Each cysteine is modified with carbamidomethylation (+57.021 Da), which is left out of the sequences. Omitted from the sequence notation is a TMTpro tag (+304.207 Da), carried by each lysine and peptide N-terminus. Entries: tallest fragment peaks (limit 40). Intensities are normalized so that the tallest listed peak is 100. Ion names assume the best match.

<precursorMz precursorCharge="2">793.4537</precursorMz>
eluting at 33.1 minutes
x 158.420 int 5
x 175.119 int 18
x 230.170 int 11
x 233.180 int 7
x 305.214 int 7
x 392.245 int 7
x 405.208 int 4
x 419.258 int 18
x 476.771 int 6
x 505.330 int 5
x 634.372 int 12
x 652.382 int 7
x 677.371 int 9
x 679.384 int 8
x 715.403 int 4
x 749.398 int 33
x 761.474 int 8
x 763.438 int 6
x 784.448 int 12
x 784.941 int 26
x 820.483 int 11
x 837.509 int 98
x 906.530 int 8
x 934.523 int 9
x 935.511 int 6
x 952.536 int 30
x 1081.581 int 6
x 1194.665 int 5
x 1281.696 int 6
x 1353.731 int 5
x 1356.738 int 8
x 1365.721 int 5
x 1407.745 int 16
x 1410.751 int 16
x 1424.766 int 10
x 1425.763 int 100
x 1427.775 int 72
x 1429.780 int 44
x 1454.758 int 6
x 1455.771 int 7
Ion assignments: 175.119 -> y1 | 405.208 -> y3 | 837.509 -> y4 | 419.258 -> y4²⁺ | 952.536 -> y5 | 476.771 -> y5²⁺ | 1081.581 -> y6 | 1194.665 -> y7 | 392.245 -> b1 | 505.330 -> b2 | 634.372 -> b3 | 749.398 -> b4 | 820.483 -> y4-NH3 | 934.523 -> y5-H2O | 935.511 -> y5-NH3 | 784.448 -> p-H2O²⁺ | 784.941 -> p-NH3²⁺ | 305.214 -> intact tag
Assignment: SLEDKTER
Estimated confidence: firm
Close rivals: none
PTMs: only the fixed ones
Formula: C55[13C]14H118N14[15N]4O23
Theoretical neutral mass: 1584.8968 Da
Bond coverage: 6 of 7
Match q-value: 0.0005
Order taken from the database: T6-E7

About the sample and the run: Species: Homo sapiens. Digested with trypsin. MS/MS on Orbitrap Exploris 480, fragmentation by HCD.